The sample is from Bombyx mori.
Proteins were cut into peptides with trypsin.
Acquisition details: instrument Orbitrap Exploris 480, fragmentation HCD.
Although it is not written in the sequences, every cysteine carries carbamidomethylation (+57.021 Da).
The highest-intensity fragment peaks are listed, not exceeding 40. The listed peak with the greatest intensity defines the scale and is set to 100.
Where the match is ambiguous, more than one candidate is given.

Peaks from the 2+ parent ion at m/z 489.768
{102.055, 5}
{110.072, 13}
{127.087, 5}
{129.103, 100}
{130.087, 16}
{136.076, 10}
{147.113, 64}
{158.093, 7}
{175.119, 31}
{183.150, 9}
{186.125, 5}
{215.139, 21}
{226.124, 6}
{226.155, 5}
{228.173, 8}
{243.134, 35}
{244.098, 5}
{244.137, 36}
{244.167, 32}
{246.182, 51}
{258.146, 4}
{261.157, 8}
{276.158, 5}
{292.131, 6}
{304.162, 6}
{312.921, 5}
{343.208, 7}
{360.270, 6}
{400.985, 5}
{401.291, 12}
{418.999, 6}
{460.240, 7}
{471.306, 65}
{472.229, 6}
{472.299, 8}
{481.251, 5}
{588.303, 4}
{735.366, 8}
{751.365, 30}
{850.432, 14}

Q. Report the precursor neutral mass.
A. It comes to 977.521 Da, via (m/z − 1.00728) × 2.

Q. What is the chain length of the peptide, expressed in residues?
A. The peptide has 8 residues.

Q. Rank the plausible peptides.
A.
1. KVYQSEPK (firm, 99%)

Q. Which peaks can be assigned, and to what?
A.
y1: 147.113
y2: 244.167
y4: 460.240
y5: 588.303
y6: 751.365
y7: 850.432
b2: 228.173
b6: 735.366
y1-H2O: 129.103
y1-NH3: 130.087
y2-H2O: 226.155
precursor-NH3 2+: 481.251
imm E: 102.055
imm Y: 136.076

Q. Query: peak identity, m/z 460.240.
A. The ion y4 accounts for m/z 460.240: the last 4 residues (SEPK), charge 1+.

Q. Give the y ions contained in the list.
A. y1, y2, y4, y5, y6 and y7.

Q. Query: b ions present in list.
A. b2 and b6.